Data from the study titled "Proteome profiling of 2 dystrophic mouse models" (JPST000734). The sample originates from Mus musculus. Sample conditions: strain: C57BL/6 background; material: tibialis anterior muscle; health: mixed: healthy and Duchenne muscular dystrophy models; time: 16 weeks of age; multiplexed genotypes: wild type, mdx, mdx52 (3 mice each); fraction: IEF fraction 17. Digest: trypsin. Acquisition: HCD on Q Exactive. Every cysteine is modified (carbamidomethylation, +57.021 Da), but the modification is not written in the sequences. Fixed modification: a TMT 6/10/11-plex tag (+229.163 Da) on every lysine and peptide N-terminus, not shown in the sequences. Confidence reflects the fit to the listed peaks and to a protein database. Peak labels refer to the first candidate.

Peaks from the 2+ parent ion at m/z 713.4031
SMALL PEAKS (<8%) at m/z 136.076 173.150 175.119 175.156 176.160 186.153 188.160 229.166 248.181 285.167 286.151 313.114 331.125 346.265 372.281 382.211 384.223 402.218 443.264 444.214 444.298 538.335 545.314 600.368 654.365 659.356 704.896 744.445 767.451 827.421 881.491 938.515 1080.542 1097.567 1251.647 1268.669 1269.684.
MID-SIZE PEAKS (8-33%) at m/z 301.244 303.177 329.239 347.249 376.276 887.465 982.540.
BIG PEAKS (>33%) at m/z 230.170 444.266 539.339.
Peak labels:
m/z 376.276: y1
m/z 539.339: y2
m/z 654.365: y3
m/z 767.451: y4
m/z 881.491: y5
m/z 982.540: y6
m/z 1097.567: y7
m/z 329.239: b1
m/z 444.266: b2
m/z 545.314: b3
m/z 659.356: b4
m/z 887.465: b6
m/z 1080.542: y7-NH3
m/z 301.244: a1
m/z 704.896: precursor-NH3^2
m/z 313.114: int(N[+0.9840]TN-H2O)
m/z 331.125: int(N[+0.9840]TN)
m/z 136.076: Y immonium
m/z 230.170: whole tag
Leading candidate: VN[+0.9840]TNLDYK
Probability: 99%
Mods: deamidation on N2 | Formula: C58[13C]8H106N12[15N]2O20 | Theoretical neutral mass: 1424.7917 Da | Error: -0.0 ppm | Intensity explained: 80% | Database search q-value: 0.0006 | Taxon: Mus musculus | Neutral mass: 1424.792 Da